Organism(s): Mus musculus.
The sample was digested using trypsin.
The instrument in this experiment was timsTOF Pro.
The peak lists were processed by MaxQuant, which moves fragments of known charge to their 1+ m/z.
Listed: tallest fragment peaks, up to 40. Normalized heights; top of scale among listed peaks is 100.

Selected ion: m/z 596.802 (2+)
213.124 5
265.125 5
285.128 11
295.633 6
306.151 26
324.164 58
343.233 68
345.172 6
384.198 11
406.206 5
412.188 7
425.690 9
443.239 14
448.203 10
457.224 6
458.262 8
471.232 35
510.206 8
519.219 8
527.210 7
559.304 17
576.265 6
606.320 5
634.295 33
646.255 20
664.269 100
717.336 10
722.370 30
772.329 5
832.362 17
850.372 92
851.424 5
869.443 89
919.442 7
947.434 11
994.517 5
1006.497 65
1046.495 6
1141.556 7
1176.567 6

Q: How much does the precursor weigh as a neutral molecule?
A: 1191.589 Da, i.e. (m/z − 1.00728) × 2.

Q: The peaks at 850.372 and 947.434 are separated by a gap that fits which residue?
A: The difference is 97.062, which corresponds to proline (P), residue mass 97.053.

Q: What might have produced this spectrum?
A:
- SVHFYTDPVK: confident, 99%

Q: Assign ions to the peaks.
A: 343.23 y(3) | 458.26 y(4) | 559.30 y(5) | 722.37 y(6) | 869.44 y(7) | 1006.50 y(8) | 324.16 b(3) | 471.23 b(4) | 634.30 b(5) | 850.37 b(7) | 425.69 b(7)++ | 947.43 b(8) | 1046.50 b(9) | 851.42 y(7)-H2O | 306.15 b(3)-H2O | 717.34 b(6)-H2O | 832.36 b(7)-H2O | 443.24 a(4) | 412.19 int(FYT) | 527.21 int(FYTD)

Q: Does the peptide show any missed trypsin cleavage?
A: No, none.